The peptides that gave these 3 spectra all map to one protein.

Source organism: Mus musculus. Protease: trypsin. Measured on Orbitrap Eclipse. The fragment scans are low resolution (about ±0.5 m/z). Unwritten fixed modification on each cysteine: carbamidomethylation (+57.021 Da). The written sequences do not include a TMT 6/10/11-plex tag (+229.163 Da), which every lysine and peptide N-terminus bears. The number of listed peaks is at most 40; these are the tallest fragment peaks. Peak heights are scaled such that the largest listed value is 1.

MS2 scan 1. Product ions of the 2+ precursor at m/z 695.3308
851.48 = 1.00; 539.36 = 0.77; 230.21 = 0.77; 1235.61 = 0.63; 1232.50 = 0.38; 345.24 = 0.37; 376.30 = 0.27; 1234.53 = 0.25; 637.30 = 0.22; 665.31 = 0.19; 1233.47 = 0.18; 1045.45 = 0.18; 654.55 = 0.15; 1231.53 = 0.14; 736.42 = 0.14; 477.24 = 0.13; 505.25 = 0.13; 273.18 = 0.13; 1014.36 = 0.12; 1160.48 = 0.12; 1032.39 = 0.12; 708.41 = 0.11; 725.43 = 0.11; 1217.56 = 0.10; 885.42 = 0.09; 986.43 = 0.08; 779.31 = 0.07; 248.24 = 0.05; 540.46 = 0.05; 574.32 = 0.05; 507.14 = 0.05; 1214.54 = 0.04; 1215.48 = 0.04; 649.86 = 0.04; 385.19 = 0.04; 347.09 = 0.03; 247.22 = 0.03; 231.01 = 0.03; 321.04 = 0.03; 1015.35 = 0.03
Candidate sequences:
  DCCADYK (firm, 99%)
Labelled peaks: b1 at 345.24; y1 at 376.30; a2 at 477.24; b2 at 505.25; y2 at 539.36; y2 isotope at 540.46; a3 at 637.30; y3 at 654.55; b3 at 665.31; y4-NH3 at 708.41; y4 at 725.43; b4 at 736.42; b5 at 851.48; y5 at 885.42; a6 at 986.43; b6 at 1014.36; b6 isotope at 1015.35; y6 at 1045.45

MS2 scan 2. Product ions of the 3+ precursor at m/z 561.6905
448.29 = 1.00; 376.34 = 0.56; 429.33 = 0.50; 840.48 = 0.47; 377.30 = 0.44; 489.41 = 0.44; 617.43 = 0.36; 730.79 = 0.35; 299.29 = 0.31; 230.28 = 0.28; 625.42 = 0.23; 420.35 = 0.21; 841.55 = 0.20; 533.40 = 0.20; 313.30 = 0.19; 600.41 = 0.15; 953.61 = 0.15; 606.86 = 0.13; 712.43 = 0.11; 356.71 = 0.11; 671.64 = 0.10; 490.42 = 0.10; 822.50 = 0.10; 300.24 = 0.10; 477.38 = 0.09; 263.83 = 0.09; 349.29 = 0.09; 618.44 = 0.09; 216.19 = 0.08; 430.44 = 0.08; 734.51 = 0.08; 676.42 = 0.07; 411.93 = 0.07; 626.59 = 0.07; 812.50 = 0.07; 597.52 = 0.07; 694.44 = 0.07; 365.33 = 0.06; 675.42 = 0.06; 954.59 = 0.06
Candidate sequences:
  AQPVSQILQLK (firm, 99%)
Labelled peaks: b3++ at 263.83; b4++ at 313.30; b5++ at 356.71; y1 at 376.34; b6-H2O++ at 411.93; b2 at 429.33; b2 isotope at 430.44; b7++ at 477.38; y2 at 489.41; y2 isotope at 490.42; a4 at 597.52; y3-NH3 at 600.41; y3 at 617.43; y3 isotope at 618.44; b4 at 625.42; b4 isotope at 626.59; b5-H2O at 694.44; b5 at 712.43; b6-H2O at 822.50; b6 at 840.48; b6 isotope at 841.55; b7 at 953.61; b7 isotope at 954.59

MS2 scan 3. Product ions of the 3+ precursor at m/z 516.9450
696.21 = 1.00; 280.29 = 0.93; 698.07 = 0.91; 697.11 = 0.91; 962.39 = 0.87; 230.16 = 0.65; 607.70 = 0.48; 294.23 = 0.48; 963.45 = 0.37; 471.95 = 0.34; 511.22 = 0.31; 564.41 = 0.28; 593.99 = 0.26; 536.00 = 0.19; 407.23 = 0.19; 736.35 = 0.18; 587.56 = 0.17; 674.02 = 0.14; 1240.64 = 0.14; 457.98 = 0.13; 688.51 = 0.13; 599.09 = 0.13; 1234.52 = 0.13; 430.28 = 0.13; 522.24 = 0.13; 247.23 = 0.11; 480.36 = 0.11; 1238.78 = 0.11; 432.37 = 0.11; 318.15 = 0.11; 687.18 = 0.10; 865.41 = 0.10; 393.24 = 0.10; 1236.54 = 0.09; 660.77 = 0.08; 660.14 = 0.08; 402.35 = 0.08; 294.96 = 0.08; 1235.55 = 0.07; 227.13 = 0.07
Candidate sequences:
  KPEEQGSCR (firm, 99%)
Labelled peaks: b1++ at 294.23; y2-NH3 at 318.15; b3++ at 407.23; b4++ at 471.95; parent-H2O+++ at 511.22; b5++ at 536.00; b6++ at 564.41; b1 at 587.56; b7-H2O++ at 599.09; b7++ at 607.70; y6 at 736.35; y7 at 865.41; y8 at 962.39; y8 isotope at 963.45

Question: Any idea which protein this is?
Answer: Ectonucleotide pyrophosphatase/phosphodiesterase family member 3 (Enpp3, Q6DYE8).

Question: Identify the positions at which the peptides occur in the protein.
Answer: KPEEQGSCR (47-55), DCCADYK (124-130), AQPVSQILQLK (854-864).

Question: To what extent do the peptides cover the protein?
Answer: Coverage by residue: 27 of 874 (3%).